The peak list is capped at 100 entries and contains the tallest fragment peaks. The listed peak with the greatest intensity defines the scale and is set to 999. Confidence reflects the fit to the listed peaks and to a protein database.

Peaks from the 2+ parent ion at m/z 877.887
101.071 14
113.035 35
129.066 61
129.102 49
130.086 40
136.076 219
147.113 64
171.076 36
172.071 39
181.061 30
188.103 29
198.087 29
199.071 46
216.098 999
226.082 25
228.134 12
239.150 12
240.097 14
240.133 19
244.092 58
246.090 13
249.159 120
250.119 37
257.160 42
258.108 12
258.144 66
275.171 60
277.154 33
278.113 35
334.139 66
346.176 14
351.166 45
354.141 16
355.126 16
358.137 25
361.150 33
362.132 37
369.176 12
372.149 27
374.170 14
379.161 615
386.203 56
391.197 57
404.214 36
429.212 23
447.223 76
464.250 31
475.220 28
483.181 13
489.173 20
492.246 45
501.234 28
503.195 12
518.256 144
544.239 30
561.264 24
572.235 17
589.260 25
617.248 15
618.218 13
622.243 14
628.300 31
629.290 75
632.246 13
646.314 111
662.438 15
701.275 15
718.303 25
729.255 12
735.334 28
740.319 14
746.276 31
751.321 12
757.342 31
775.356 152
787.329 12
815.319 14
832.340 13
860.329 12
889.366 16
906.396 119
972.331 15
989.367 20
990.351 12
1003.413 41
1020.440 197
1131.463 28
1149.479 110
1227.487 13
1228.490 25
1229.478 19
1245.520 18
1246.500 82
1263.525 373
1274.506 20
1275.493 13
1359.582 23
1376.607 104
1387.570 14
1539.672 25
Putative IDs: {"TNYINENMEQNEQK": 0.99}
Calculated monoisotopic mass: 1753.7577 Da
Share of listed intensity explained: 85%
Cleavages seen: 12 of 13
Species: Homo sapiens
Precursor neutral mass: 1753.759 Da
Order not fixed by the main ion series: T1-N2
Peak identities: 147.113 -> y1, 275.171 -> y2, 404.214 -> y3, 518.256 -> y4, 646.314 -> y5, 775.356 -> y6, 906.396 -> y7, 1020.440 -> y8, 1149.479 -> y9, 1263.525 -> y10, 1376.607 -> y11, 1539.672 -> y12, 216.098 -> b2, 379.161 -> b3, 492.246 -> b4, 735.334 -> b6, 129.102 -> y1-H2O, 130.086 -> y1-NH3, 257.160 -> y2-H2O, 258.144 -> y2-NH3, 386.203 -> y3-H2O, 501.234 -> y4-NH3, 628.300 -> y5-H2O, 629.290 -> y5-NH3, 757.342 -> y6-H2O, 889.366 -> y7-NH3, 1003.413 -> y8-NH3, 1131.463 -> y9-H2O, 1245.520 -> y10-H2O, 1246.500 -> y10-NH3, 1359.582 -> y11-NH3, 198.087 -> b2-H2O, 199.071 -> b2-NH3, 361.150 -> b3-H2O, 362.132 -> b3-NH3, 475.220 -> b4-NH3, 589.260 -> b5-NH3, 718.303 -> b6-NH3, 832.340 -> b7-NH3, 188.103 -> a2, 351.166 -> a3, 464.250 -> a4, 226.082 -> internal NE-H2O, 228.134 -> internal IN, 240.097 -> internal EQ-H2O, 244.092 -> internal NE, 246.090 -> internal NM, 249.159 -> internal YI-CO, 250.119 -> internal NY-CO, 258.108 -> internal EQ, 277.154 -> internal YI, 278.113 -> internal NY, 354.141 -> internal EQN-H2O, 358.137 -> internal NEN, 372.149 -> internal EQN, 391.197 -> internal NYI, 489.173 -> internal NENM, 101.071 -> imm. Q, 136.076 -> imm. Y

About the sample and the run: Taxonomy: Homo sapiens. enzyme=trypsin. Acquired with HCD fragmentation.